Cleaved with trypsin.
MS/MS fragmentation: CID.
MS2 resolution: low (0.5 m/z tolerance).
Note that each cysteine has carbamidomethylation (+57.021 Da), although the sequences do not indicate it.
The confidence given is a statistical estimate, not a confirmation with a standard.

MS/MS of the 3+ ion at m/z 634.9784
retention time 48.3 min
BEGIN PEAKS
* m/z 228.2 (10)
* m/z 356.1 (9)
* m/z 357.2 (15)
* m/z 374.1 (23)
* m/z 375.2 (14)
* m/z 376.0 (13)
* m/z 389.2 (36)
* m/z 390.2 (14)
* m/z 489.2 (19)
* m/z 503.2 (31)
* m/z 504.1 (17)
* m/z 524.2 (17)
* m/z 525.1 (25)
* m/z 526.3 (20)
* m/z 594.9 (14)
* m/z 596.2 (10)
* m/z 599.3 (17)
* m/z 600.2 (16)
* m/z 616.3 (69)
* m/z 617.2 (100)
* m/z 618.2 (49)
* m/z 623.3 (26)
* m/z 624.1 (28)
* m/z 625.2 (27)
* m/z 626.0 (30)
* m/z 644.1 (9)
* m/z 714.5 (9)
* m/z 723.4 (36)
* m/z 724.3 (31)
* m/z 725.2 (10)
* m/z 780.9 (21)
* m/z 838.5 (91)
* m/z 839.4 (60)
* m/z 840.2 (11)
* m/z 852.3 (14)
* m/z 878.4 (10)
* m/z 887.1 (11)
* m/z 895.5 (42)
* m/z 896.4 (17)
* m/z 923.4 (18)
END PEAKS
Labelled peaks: y6 at 596.2; y11^2 at 594.9; y14^2 at 723.4; y15^2 at 780.9; y16^2 at 838.5; y17^2 at 895.5; b2 at 228.2; b6 at 616.3; b8 at 852.3; b6-NH3 at 599.3
Peptide: LNDDGTVHVLNETFSGGK, probability 99%
Modifications: none | Elemental formula: C81H127N23O30 | Explained intensity: 31% | Bond coverage: 8 of 17 | Order taken from the database: G5-T6, V9-E12, T13-K18